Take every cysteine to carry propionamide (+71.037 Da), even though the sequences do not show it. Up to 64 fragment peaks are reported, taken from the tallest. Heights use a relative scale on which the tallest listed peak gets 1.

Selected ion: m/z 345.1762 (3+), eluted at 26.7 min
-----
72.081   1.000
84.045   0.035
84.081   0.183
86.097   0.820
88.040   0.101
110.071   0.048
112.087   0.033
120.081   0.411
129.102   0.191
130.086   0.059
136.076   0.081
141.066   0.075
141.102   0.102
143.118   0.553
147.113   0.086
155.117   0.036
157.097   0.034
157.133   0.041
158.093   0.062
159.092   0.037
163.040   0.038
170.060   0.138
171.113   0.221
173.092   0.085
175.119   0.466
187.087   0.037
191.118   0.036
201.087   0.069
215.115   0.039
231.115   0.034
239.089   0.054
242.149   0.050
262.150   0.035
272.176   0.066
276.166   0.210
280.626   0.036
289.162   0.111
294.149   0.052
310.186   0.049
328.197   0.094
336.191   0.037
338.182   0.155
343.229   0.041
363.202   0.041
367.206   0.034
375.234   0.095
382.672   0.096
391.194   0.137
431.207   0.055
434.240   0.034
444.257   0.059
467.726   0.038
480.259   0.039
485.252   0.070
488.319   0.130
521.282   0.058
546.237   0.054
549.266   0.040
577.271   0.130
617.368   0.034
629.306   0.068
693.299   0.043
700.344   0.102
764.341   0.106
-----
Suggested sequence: VGIAFDHM(ox)K
How sure: confident, 99%
Modified residues: oxidation on M8; Formula: C46H72N12O13S; Precursor error: +0.5 ppm; Share of listed intensity explained: 58%; Species: Bos taurus; Neutral mass: 1032.507 Da; Order not shown by the fragments: none
Peak assignments: 72.08 [V immonium] | 84.08 [K-NH3 immonium] | 86.10 [L/I immonium] | 88.04 [D immonium] | 110.07 [H immonium] | 120.08 [F immonium] | 129.10 [a2] | 130.09 [y1-NH3] | 143.12 [internal-GI-CO] | 147.11 [y1] | 157.10 [b2] | 171.11 [internal-GI] | 242.15 [internal-GIA] | 294.15 [y2] | 367.21 [y3-CH4SO] | 382.67 [y6++] | 431.21 [y3] | 467.73 [y8++] | 546.24 [y4] | 629.31 [y5-CH4SO] | 693.30 [y5] | 700.34 [y6-CH4SO] | 764.34 [y6]
Another precursor seems to contribute: KAYADFYR (3+), giving 175.12 [y1] | 338.18 [y2] | 363.20 [b3] | 434.24 [b4] | 485.25 [y3] | 549.27 [b5]

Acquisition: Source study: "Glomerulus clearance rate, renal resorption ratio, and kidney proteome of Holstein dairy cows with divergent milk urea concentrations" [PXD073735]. The sample was taken from Bos taurus. The peptides come from proteins digested with trypsin. Run on Q Exactive HF.